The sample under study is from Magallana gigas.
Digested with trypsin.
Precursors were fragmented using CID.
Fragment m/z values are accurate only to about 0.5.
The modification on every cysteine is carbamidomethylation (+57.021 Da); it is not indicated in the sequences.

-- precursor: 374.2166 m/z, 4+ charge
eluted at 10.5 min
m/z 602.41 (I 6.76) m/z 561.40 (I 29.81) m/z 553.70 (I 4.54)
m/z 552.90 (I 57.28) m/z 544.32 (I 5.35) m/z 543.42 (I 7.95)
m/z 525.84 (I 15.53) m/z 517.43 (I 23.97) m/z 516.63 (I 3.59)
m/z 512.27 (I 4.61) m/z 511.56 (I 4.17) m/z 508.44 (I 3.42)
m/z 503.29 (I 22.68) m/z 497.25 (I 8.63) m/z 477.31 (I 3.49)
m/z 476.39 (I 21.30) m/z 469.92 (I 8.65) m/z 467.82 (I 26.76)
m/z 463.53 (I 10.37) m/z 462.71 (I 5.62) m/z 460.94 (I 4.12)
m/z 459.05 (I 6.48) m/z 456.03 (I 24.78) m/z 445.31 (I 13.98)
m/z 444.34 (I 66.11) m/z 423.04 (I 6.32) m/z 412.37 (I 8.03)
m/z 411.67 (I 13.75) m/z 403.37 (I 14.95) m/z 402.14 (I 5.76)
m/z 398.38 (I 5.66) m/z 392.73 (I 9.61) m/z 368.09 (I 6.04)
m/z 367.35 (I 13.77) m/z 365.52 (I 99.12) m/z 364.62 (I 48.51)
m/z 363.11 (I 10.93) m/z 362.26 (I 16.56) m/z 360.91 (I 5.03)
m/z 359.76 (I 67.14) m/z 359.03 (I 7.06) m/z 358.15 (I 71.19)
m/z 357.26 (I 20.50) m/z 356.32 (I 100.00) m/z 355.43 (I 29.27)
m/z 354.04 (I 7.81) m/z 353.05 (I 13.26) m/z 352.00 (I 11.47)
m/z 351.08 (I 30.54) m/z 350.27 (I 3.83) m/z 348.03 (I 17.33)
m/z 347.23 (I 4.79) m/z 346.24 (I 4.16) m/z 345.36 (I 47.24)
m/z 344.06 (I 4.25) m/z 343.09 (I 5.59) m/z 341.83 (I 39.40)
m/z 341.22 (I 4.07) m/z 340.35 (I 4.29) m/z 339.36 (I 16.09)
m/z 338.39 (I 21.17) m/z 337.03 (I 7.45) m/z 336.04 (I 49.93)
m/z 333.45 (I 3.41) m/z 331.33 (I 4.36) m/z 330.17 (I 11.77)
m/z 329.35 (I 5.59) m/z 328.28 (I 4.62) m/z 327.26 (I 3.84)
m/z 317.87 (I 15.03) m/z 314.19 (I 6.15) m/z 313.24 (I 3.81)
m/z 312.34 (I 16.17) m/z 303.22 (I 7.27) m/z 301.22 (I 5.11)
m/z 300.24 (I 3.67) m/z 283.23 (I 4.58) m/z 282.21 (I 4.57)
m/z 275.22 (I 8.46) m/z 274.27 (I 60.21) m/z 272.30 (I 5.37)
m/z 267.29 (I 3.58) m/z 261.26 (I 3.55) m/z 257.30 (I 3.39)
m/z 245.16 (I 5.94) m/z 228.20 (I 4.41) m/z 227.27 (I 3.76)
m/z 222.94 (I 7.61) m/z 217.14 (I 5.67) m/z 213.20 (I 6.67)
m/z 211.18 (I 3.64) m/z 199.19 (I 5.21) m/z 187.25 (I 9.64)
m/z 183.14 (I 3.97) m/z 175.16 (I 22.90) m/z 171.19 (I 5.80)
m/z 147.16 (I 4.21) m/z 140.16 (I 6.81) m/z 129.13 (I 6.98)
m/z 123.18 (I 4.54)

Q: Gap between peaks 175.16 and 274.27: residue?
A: The residue matching the gap of 99.11 is valine (V), residue mass 99.07.

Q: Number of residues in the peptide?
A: Residue count: 13.

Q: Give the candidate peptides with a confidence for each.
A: KVAEKEHEVAVVR
Confidence in the match: 99%

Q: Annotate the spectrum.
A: 175.16 is y(1), 274.27 is y(2), 444.34 is y(4), 543.42 is y(5), 469.92 is y(8) 2+, 228.20 is b(2), 411.67 is b(7) 2+, 476.39 is b(8) 2+, 525.84 is b(9) 2+, 351.08 is b(9) 3+, 561.40 is b(10) 2+, 356.32 is y(9) 3+ or y(3)-NH3, 445.31 is y(4) isotope